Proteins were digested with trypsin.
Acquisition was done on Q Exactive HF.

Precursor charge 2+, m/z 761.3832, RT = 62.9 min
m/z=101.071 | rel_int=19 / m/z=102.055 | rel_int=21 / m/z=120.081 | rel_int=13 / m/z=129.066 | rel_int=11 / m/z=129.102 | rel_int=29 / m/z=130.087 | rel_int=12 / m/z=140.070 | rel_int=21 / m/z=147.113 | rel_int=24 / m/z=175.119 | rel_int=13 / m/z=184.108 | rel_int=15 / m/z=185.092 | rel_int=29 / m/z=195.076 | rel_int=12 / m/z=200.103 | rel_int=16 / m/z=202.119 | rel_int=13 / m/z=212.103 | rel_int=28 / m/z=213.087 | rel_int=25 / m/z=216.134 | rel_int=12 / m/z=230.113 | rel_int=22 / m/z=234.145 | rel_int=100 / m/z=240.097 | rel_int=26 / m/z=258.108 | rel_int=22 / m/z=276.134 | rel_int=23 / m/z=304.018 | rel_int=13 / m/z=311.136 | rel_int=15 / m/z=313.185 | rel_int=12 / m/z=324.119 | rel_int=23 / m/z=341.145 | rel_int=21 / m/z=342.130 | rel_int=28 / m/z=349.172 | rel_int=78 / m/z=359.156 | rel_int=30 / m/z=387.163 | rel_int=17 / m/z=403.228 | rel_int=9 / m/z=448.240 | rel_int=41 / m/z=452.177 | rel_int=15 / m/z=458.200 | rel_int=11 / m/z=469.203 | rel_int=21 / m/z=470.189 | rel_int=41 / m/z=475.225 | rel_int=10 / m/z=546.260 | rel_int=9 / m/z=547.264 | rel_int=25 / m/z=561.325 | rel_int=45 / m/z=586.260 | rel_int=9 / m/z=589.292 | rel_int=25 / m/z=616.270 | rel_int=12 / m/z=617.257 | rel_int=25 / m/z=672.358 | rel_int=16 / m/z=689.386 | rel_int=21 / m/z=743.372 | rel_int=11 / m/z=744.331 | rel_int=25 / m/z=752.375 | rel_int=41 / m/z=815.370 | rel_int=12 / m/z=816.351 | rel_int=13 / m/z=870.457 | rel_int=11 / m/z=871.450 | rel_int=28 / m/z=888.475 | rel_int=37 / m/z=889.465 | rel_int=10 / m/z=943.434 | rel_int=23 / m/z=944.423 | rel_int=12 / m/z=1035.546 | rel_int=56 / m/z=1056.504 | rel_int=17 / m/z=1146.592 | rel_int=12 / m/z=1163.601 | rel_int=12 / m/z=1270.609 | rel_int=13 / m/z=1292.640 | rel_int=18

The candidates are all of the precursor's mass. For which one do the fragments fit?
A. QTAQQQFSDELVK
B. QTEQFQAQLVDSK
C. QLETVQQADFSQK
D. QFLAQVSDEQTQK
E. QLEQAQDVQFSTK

B, peptide QTEQFQAQLVDSK. Number of matched b and y ions: 3 for A, 12 for B, 1 for C, 2 for D and 1 for E.

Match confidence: 0.99
Peak annotations:
  101.071 a1
  102.055 immonium E
  120.081 immonium F
  129.102 y1-H2O
  130.087 y1-NH3
  147.113 y1
  200.103 internal QA
  202.119 a2
  212.103 b2-H2O
  213.087 b2-NH3
  216.134 y2-H2O
  230.113 b2
  234.145 y2
  240.097 internal EQ-H2O
  258.108 internal EQ
  276.134 internal QF
  313.185 internal AQL
  341.145 b3-H2O
  342.130 b3-NH3
  349.172 y3
  359.156 b3
  448.240 y4
  469.203 b4-H2O
  470.189 b4-NH3
  561.325 y5
  616.270 b5-H2O
  617.257 b5-NH3
  672.358 y6-NH3
  689.386 y6
  744.331 b6-H2O
  752.375 precursor-H2O 2+
  815.370 b7-H2O
  816.351 b7-NH3
  870.457 y8-H2O
  871.450 y8-NH3
  888.475 y8
  943.434 b8-H2O
  1035.546 y9
  1056.504 b9-H2O
  1146.592 y10-NH3
  1163.601 y10
  1270.609 b11-H2O
  1292.640 y11